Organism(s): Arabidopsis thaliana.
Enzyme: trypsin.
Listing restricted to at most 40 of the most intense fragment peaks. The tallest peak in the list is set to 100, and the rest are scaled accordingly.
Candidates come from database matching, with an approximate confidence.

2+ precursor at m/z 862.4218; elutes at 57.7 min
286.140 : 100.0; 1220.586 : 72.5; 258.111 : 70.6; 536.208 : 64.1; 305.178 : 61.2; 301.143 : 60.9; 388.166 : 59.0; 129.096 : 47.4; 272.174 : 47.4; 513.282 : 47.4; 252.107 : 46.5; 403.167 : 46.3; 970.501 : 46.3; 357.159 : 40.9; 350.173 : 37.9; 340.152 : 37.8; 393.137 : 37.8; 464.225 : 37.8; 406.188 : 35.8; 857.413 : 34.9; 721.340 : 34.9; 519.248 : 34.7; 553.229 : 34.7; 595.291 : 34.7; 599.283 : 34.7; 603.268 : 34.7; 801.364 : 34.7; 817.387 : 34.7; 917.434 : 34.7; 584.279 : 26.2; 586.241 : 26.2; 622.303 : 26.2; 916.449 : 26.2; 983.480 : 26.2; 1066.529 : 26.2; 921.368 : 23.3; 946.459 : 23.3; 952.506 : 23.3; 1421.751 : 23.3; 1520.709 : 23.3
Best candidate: VADAFSYLETNHATGK
Conf.: fairly confident, 90%
Other candidates: -
Modified residues: none
Chemical formula: C76H114N20O26
Mass error: +4.5 ppm
Bond coverage: 7 of 15
Stretches of unproven order: V1-D3, A4-F5, S6-Y7, E9-N11, H12-A13, G15-K16
Annotated peaks: 305.18 = y3, 513.28 = y5, 857.41 = y8, 970.50 = y9, 1220.59 = y11, 286.14 = b3, 1520.71 = b14, 258.11 = int ADA